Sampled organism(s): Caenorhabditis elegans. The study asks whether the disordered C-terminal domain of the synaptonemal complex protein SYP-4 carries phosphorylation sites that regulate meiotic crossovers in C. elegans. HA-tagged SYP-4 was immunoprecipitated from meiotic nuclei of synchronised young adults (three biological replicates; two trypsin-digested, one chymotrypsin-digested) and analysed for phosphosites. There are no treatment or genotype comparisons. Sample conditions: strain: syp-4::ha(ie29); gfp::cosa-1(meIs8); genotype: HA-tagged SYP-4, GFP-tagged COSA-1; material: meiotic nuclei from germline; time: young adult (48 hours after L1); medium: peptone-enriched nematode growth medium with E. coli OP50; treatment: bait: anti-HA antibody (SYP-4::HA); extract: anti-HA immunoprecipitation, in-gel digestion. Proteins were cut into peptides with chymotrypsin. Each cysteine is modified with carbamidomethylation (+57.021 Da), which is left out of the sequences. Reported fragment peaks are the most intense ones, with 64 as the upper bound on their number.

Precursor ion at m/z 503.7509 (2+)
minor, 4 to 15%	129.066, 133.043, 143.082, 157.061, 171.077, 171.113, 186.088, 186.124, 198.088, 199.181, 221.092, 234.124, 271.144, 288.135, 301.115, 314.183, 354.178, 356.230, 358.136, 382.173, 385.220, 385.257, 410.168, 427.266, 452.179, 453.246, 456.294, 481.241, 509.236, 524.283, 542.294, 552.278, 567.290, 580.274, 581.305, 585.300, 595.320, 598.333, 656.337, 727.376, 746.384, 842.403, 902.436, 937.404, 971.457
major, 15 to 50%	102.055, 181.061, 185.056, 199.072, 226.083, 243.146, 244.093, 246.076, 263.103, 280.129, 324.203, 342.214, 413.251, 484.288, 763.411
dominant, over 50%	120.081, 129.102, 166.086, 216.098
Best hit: NEGGKVAANF [0.99]
Modifications: none
Molecular formula: C43H67N13O15
Matched intensity: 52%
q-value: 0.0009
Identified fragments: immonium F at 120.081; a2 at 216.098; y1 at 166.086; b2 at 244.093; b2-H2O at 226.083; internal-GGKV at 342.214; immonium E at 102.055; y2-NH3 at 263.103; y8 at 763.411; internal-GGK at 243.146; y2 at 280.129; b6 at 585.300; b6-H2O at 567.290; b7 at 656.337; internal-GK at 186.124; b8 at 727.376; y8-NH3 at 746.384; internal-AN at 186.088; b4 at 358.136; internal-VA at 171.113; b3 at 301.115; internal-AA at 143.082; internal-GKVA at 356.230